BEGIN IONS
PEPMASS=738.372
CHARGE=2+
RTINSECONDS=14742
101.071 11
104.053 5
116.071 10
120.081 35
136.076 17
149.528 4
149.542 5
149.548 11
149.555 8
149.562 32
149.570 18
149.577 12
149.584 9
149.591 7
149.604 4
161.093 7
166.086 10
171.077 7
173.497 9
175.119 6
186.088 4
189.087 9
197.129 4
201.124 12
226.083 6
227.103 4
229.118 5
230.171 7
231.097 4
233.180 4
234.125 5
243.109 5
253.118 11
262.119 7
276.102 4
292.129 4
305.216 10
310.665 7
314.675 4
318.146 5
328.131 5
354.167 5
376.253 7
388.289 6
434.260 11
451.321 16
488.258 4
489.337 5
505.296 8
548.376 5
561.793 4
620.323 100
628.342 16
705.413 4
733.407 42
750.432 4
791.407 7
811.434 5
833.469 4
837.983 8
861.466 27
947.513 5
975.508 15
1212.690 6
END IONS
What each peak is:
| m/z | ion |
|---|---|
| 166.086 | y1 +F |
| 253.118 | y2 +S |
| 354.167 | y3 +T |
| 434.260 | b1 +(tmtpro)-E |
| 505.296 | b2 +A |
| 620.323 | b3 +D |
| 733.407 | b4 +I |
| 861.466 | b5 +Q |
| 975.508 | b6 +N |
| 705.413 | a4 |
| 833.469 | a5 |
| 947.513 | a6 |
| 101.071 | Imm-Q |
| 120.081 | Imm-F |
| 305.216 | intact tag |
Top candidate: (tmtpro)-EADIQNFTSF
Match confidence: 99%
Modified residues: a TMTpro tag on the N-terminus; Theoretical neutral mass: 1474.7265 Da; Intensity explained: 45%; Cleavages seen: 9 of 9; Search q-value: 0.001; Protein match: Enoyl-CoA delta isomerase 1, mitochondrial (Eci1, P42125); Location: 258-267; Organism: Mus musculus; Cleavage: one end was not made by the enzyme; Order not shown by the fragments: none

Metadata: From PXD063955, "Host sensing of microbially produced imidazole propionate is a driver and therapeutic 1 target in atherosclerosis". This sample is of Mus musculus origin. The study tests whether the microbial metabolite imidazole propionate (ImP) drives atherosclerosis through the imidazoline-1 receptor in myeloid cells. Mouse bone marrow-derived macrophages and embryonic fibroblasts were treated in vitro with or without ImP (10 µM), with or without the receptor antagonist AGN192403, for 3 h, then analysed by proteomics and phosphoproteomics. The digest was prepared with trypsin. The fragmentation method was HCD, and the measurements were made on Orbitrap Fusion.